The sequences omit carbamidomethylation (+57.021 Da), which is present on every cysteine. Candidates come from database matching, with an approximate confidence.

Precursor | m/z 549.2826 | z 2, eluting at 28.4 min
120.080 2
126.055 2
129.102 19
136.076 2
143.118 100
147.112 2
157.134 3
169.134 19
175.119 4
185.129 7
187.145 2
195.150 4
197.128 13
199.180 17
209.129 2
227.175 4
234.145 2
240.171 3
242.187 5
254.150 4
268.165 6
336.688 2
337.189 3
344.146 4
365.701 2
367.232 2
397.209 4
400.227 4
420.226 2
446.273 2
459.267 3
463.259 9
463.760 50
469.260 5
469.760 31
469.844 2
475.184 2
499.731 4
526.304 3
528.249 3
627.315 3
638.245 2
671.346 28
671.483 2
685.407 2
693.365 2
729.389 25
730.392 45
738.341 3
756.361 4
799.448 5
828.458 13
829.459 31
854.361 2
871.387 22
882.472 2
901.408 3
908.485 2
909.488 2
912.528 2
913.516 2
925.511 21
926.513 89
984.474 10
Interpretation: ILDEVMYSK - 0.90
Mods: none
Elemental formula: C49H80N10O16S
Theoretical neutral mass: 1096.5474 Da
Precursor error: +2.9 ppm
Share of listed intensity explained: 14%
Bond coverage: 8 of 8
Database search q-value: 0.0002
Observed mass: 1096.551 Da
Order not fixed by the main ion series: none
Ion assignments: y1-H2O (129.102), Y immonium (136.076), y1 (147.112), a2 (199.180), b2 (227.175), y2 (234.145), y3 (397.209), y4 (528.249), y5 (627.315), y6 (756.361), y7-NH3 (854.361), y7 (871.387), y8 (984.474)

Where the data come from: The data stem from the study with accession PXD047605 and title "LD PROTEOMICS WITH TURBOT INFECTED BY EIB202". Biological source: Scophthalmus maximus. The sample: material: liver lipid droplets; time: 48 hours post-injection; treatment: PBS injection (control). Proteins were cut into peptides with trypsin. Note that the data were acquired on Q Exactive HF with HCD fragmentation.